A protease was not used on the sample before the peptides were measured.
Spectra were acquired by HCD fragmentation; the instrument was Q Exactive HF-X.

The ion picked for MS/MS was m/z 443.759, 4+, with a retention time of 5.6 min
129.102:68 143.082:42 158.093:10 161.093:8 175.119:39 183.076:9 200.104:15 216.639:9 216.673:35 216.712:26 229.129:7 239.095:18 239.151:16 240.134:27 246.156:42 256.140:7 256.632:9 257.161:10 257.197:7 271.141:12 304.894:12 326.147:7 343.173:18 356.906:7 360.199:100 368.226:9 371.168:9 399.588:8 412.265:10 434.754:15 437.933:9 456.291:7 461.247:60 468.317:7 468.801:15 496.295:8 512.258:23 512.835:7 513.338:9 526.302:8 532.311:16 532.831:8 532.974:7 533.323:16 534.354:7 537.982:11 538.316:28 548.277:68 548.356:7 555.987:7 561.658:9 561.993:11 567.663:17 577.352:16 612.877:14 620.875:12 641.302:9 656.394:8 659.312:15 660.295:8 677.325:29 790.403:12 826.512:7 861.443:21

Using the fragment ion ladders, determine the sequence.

The 4+ precursor ion, m/z 443.759, has neutral mass 1771.007 Da.

y series read C-terminus first; origin at water plus a proton (19.018):
y1 175.119: +156.101 = R
y2 246.156: +71.037 = A
y3 360.199: +114.043 = N
y4 461.247: +101.048 = T
y5 548.277: +87.030 = S
y6 677.325: +129.048 = E
y7 790.403: +113.078 = L/I
y8 861.443: +71.040 = A
What remains between the final y ion and the whole peptide (MH+)? 910.57 = a gap, not read here

Beginning at a proton (1.007), read the b ions from the N-terminus:
b2 143.082: +142.075 = tentatively A + A
b3 271.141: +128.059 = Q

b 271.141 plus y 861.443 differs from the neutral mass plus two protons by 640.44 = a gap, not read here

Partial sequence: [gap 142.075]Q[gap 640.44]ALESTNAR. L = Leu or Ile.

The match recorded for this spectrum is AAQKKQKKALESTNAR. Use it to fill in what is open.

- AA: calculated 142.074, observed 142.075
- KKQKK: calculated 640.438, observed 640.44
Total: 1771.006 Da calculated, 1771.007 Da from the precursor.

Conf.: 99%
Fragment annotation: 143.082 b2 | 158.093 y1-NH3 | 175.119 y1 | 200.104 int AQ | 229.129 y2-NH3 | 246.156 y2 | 257.161 int QK | 257.197 int KK | 271.141 b3 | 343.173 y3-NH3 | 360.199 y3 | 437.933 b12+++ | 456.291 b8++ | 461.247 y4 | 548.277 y5 | 548.356 b10++ | 567.663 y15+++ | 612.877 b11++ | 656.394 b12++ | 659.312 y6-H2O | 660.295 y6-NH3 | 677.325 y6 | 790.403 y7 | 861.443 y8